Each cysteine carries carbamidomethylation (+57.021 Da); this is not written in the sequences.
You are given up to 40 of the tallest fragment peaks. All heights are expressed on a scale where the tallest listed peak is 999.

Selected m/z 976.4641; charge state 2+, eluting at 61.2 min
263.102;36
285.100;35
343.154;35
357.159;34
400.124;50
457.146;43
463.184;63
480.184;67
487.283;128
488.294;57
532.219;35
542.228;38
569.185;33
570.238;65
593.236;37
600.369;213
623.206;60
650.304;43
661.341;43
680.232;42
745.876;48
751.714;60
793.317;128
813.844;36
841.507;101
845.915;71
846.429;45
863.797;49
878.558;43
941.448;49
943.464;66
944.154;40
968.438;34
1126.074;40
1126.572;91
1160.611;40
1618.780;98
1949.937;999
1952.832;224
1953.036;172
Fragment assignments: b2 263.102, b4 463.184, y5 487.283, y6 600.369, b5 623.206, b6 680.232, b7 793.317, y9 841.507, y16 1618.780
ID: DFAECGLCGTAAVISPVGK
P(correct): 0.99
Modifications: only the fixed ones | Formula: C83H134N22O28S2 | Monoisotopic mass: 1950.9179 Da | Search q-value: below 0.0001

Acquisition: The peptides result from digestion with trypsin.